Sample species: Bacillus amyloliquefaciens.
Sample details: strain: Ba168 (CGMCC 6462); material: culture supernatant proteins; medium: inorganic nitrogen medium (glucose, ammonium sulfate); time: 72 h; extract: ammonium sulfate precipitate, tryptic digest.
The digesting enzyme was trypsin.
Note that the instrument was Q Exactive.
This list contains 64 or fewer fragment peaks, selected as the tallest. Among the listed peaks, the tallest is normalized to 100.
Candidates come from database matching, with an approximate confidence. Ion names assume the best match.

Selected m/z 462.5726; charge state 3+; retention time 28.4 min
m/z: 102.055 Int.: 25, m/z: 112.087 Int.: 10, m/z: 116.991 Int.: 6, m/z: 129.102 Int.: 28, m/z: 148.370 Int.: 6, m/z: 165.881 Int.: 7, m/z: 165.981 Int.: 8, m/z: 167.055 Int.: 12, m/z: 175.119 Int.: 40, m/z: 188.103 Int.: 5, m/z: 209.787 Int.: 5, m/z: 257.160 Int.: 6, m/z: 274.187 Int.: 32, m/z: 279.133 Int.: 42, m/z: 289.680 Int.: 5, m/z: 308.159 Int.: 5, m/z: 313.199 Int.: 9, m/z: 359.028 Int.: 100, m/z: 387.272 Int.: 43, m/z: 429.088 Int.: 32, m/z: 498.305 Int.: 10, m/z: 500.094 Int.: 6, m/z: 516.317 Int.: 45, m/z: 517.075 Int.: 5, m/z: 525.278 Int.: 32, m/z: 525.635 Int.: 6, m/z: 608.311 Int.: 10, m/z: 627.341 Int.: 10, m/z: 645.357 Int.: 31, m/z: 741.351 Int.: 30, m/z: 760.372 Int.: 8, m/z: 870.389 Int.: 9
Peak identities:
- 102.06: immonium E
- 112.09: immonium R-NH3
- 129.10: a(2)
- 175.12: y(1)
- 257.16: y(2)-NH3
- 274.19: y(2)
- 313.20: b(3)
- 387.27: y(3)
- 498.31: y(4)-H2O
- 516.32: y(4)
- 525.28: b(5)
- 608.31: b(6)-H2O
- 627.34: y(5)-H2O
- 645.36: y(5)
- 741.35: b(7)
- 870.39: b(8)
Best candidate: GVRPDTDEEIVR
Estimated confidence: secure
Next best: -
Chemical formula: C57H96N18O22 | Monoisotopic mass: 1384.6947 Da | Explained intensity: 59% | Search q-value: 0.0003 | Protein's organism: Bacillus amyloliquefaciens | Measured neutral mass: 1384.696 Da | Order not fixed by the main ion series: G1-R3, P4-D5, T6-D7